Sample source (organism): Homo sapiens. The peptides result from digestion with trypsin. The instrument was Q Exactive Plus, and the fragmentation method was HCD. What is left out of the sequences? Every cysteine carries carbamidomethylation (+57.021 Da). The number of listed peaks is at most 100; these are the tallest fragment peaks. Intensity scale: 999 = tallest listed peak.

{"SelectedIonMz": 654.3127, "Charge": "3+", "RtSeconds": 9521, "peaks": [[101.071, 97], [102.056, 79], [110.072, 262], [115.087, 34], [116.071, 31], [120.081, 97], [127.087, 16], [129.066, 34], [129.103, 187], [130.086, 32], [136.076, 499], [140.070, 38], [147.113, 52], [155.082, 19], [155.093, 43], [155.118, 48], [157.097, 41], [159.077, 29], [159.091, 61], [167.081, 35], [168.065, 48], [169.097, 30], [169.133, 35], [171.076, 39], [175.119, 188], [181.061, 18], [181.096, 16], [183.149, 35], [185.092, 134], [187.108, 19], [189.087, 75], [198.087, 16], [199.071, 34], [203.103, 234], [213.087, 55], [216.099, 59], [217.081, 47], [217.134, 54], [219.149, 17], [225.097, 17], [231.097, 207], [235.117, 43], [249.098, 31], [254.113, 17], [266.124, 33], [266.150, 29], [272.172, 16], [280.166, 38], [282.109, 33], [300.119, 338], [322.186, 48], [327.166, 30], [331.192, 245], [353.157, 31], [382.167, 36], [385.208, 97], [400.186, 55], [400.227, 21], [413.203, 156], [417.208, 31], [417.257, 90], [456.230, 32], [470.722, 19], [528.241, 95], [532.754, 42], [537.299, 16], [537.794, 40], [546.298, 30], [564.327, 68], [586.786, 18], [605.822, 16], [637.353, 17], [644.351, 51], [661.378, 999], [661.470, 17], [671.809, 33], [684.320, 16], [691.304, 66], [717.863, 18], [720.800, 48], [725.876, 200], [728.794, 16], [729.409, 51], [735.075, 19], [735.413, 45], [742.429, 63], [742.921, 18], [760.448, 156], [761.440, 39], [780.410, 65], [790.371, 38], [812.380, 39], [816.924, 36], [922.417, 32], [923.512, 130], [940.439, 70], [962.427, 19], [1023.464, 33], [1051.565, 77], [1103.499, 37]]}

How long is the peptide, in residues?
It has 17 residues.

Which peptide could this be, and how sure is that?
#1 TES(+79.97)LPSSQQYVPFGGKR - 98%

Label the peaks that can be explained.
101.07: imm Q, 102.06: imm E, 120.08: imm F, 136.08: imm Y, 157.10: int. PS-CO, 167.08: int. PS-H2O, 175.12: y1, 185.09: int. PS, 198.09: int. SQ-H2O, 203.10: a2, 213.09: b2-H2O, 216.10: int. SQ, 231.10: b2, 300.12: b3-H3PO4, 331.19: y6^2, 385.21: int. LPSS, 400.23: y4-NH3, 413.20: b4-H3PO4, 417.26: y4, 528.24: int. PSSQQ, 564.33: y5, 644.35: y6-NH3, 661.38: y6, 684.32: b7-H3PO4, 691.30: int. PSSQQY, 725.88: y13^2, 760.45: y7, 812.38: b8-H3PO4, 816.92: y15-H3PO4^2, 923.51: y8, 940.44: b9-H3PO4, 1051.57: y9, 1103.50: b10-H3PO4

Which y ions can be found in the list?
y1, y4, y5, y6, y7, y8, y9 and y13.